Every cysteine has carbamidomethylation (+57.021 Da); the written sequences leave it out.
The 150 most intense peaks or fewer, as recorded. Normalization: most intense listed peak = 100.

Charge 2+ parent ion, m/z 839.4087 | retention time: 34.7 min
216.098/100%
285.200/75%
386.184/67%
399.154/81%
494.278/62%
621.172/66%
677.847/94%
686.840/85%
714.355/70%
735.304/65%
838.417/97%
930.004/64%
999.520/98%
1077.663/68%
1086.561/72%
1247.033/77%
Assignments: 386.184 -> b3 +TFH; 714.355 -> b6 +KAE; 999.520 -> b9 +TLA; 1086.561 -> b10 +S; 686.840 -> b13(2+) +ANT; 677.847 -> b13-H2O(2+); 216.098 -> int. NT
First choice: TFHKAETLASANTEAS
Reliability: high
Other candidates: none
Chemical formula: C71H112N20O27
Monoisotopic mass: 1676.8006 Da
Cleavages seen: 5 of 15
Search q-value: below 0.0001
Protein: Amidohydrolase amhX (BATR1942_20150, A0ABM5M4H0)
Position in protein: 369-384
Protein's organism: Bacillus atrophaeus
Order not fixed by the main ion series: T1-H3, K4-E6, T7-A9, A11-T13, E14-S16

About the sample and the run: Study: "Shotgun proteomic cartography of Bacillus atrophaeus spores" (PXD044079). Taxon: Bacillus atrophaeus ATCC 9372. Sample details: strain: ATCC 9372; material: spores; extract: SDS-PAGE single band, trypsin digest. Digestion enzyme: trypsin. Acquired on Q Exactive HF.